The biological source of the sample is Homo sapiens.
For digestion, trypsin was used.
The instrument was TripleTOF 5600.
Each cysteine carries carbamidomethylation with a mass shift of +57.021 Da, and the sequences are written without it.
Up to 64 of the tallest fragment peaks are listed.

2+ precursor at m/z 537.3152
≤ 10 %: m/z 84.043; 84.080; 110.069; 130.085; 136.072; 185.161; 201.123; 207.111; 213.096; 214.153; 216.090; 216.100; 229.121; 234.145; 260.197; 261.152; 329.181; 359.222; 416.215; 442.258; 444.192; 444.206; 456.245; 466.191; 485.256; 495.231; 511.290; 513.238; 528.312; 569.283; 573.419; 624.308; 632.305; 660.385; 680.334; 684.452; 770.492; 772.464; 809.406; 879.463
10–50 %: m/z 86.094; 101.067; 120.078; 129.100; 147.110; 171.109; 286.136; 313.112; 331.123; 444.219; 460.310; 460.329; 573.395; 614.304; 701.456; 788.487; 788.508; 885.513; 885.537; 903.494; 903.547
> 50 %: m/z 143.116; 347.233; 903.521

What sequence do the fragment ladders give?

With m/z 537.3152 and charge 2+, the precursor has a neutral mass of 1072.616 Da.

The y series goes from the C-terminus, and its starting value is water plus a proton (19.018):
y1 147.110: +128.092 = K
y2 260.197: +113.087 = L/I
y3 347.233: +87.036 = S
y4 460.310: +113.077 = L/I
y5 573.395: +113.085 = L/I
y6 701.456: +128.061 = Q
y7 788.487: +87.031 = S
y8 903.521: +115.034 = D
Remainder from the last y ion to MH+: 170.10 = a gap that fits A + V, or G + L/I (order open)

From the N-terminus, the b series, with one proton (1.007) as its origin:
b2 171.109: +170.102 = a gap that fits A + V, or G + L/I (order open)
b3 286.136: +115.027 = D
b 614.304: +328.168 = an unresolved gap

Reading, N- to C-terminus: <gap 170.102>DSQLLSLK (unresolved stretches are given as masses). L = Leu or Ile.

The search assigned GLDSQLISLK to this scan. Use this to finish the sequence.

170.102 = GL (calculated 170.106)
Calculated mass 1072.613 Da; observed 1072.616 Da.

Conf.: 0.99
Fragment matches:
y(1)	147.110
y(2)	260.197
y(3)	347.233
y(4)	460.310
y(5)	573.395
y(6)	701.456
y(7)	788.487
y(8)	903.521
b(2)	171.109
b(3)	286.136
b(6)	614.304
y(1)-H2O	129.100
y(1)-NH3	130.085
y(7)-H2O	770.492
y(8)-H2O	885.513
a(2)	143.116
parent-H2O²⁺	528.312
int(IS)	201.123
int(DSQ-H2O)	313.112
int(SQL)	329.181
int(DSQ)	331.123
int(LDSQ)	444.206
Q-NH3 immonium	84.043
K-NH3 immonium	84.080
L/I immonium	86.094